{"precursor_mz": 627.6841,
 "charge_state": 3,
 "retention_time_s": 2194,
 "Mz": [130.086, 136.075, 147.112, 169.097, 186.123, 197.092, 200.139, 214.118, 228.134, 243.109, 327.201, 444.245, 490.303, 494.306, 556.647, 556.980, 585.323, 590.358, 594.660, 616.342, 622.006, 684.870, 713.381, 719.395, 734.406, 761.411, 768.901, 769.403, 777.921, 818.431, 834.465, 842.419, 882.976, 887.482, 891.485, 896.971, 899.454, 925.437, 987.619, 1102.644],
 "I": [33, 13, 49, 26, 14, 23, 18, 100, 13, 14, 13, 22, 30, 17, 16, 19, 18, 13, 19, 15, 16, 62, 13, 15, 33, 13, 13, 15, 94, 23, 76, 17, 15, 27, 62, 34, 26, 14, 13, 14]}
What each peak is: 214.118 -> b2, 777.921 -> y13^2, 834.465 -> y14^2, 684.870 -> y11^2, 891.485 -> y15^2, 147.112 -> y1, 130.086 -> y1-NH3, 734.406 -> y12^2, 490.303 -> y4, 818.431 -> b14^2, 197.092 -> b2-NH3, 594.660 -> y15^3, 556.980 -> y14^3 iso1, 200.139 -> int. NL-CO, 494.306 -> y8^2, 622.006 -> precursor-NH3^3, 556.647 -> y14^3, 769.403 -> y13-NH3^2, 882.976 -> y15-NH3^2, 616.342 -> y10^2, 186.123 -> a2, 1102.644 -> y9, 228.134 -> int. NL, 327.201 -> b3
Top hit: VNLSVHEDKNRVPFVK
Assignment confidence: 99%
Modifications: none
Elemental formula: C84H137N25O24
Monoisotopic mass: 1880.0268 Da
Mass error: +1.9 ppm
Matched intensity: 73%
Stretches of unproven order: K9-V12, P13-F14

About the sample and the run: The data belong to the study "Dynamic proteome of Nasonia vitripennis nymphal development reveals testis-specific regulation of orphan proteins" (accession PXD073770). organism=Nasonia vitripennis. Proteins were proteolysed with trypsin. Which instrument? Q Exactive HF.